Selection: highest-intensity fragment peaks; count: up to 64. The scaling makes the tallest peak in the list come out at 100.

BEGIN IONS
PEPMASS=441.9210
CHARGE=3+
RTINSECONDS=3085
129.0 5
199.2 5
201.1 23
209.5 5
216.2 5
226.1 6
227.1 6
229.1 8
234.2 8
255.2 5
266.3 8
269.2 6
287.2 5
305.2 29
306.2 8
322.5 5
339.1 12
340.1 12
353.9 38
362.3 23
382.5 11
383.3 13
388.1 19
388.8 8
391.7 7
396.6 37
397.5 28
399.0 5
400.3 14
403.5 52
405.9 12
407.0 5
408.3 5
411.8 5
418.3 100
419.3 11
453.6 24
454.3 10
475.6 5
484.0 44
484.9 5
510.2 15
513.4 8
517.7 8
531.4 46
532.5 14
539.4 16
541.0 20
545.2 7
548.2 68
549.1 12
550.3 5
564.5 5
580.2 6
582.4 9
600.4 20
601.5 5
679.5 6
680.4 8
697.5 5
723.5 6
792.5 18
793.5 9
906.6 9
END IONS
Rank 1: RYLVFINRDK - moderate
Measured neutral mass: 1322.741 Da
Explained peaks: 396.6 = y6++ or b6++, 400.3 = y3-H2O, 418.3 = y3, 419.3 = y3 13C, 679.5 = b5, 792.5 = y6 or b6, 906.6 = b7

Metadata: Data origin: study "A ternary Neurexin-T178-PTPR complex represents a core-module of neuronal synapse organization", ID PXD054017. Species in the dataset: Mus musculus and Rattus norvegicus. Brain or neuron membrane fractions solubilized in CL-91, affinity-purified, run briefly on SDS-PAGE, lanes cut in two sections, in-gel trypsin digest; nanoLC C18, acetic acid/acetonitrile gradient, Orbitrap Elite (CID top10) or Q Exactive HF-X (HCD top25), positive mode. Conditions of this sample: material: brain membrane fraction; genotype: NRX3 knockout; treatment: affinity purification with anti-NRX3; method: Orbitrap Elite, CID top10. Protease: trypsin. Fragmentation technique: CID. Expect fragment mass errors of up to 0.5 m/z.